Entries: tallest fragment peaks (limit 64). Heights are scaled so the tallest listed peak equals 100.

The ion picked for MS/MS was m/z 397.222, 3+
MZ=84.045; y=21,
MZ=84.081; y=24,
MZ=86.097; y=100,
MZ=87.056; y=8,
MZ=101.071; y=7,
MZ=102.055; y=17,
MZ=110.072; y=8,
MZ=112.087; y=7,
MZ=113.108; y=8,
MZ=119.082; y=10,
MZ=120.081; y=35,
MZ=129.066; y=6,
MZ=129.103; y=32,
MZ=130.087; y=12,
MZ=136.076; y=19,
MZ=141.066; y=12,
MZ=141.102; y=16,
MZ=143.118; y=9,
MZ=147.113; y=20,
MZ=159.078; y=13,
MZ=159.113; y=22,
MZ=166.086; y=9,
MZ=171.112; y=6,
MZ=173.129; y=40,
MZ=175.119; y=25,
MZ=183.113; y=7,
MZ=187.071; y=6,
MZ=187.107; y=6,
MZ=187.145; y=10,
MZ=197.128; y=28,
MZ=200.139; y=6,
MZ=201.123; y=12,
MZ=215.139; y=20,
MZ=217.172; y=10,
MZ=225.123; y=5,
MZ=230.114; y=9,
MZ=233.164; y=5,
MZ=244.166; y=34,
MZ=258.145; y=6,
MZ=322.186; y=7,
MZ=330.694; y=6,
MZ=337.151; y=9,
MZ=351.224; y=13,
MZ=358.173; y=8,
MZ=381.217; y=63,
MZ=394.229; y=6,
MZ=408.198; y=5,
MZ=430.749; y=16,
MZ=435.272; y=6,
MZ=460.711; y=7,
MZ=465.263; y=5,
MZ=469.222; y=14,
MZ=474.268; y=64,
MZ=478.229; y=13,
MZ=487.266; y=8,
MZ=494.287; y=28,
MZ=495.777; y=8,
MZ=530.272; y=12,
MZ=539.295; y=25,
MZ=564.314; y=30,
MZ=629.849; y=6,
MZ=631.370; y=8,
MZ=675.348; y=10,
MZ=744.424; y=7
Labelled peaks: imm. L/I at 86.097, y8++ at 474.268, y6++ at 381.217, y1 at 175.119, imm. E-H2O at 84.045, a2 at 215.139, a1 at 102.055, y7++ at 430.749, imm. R-NH3 at 112.087, y5++ at 330.694, y8-H2O++ at 465.263, b2-H2O at 225.123
What it could be:
1. ELSVTISRER | 99%
PTMs: none
Molecular formula: C49H88N16O18
Monoisotopic mass: 1188.6463 Da
Share of listed intensity explained: 34%
Backbone bonds with an ion: 5 of 9
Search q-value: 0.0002
Protein match: Cytospin-B (Specc1, Q5SXY1)
Residues: 109-118
Protein's organism: Mus musculus
Residues the ladder does not order: E1-L2, I6-E9

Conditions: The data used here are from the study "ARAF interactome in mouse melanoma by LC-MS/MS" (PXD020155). Sample species: Mus musculus. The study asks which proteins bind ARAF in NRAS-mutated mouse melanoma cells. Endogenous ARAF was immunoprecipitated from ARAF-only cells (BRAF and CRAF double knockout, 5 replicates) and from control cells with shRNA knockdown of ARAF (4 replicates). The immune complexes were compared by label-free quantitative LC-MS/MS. Sample conditions: strain: NRAS-mutated mouse melanoma cells; material: cultured melanoma cells; medium: HAM F-12 with 10% fetal bovine serum; extract: anti-ARAF immunoprecipitation, on-bead tryptic digest. Digestion protease: trypsin. Spectra were acquired by HCD fragmentation; the instrument was Q Exactive HF-X.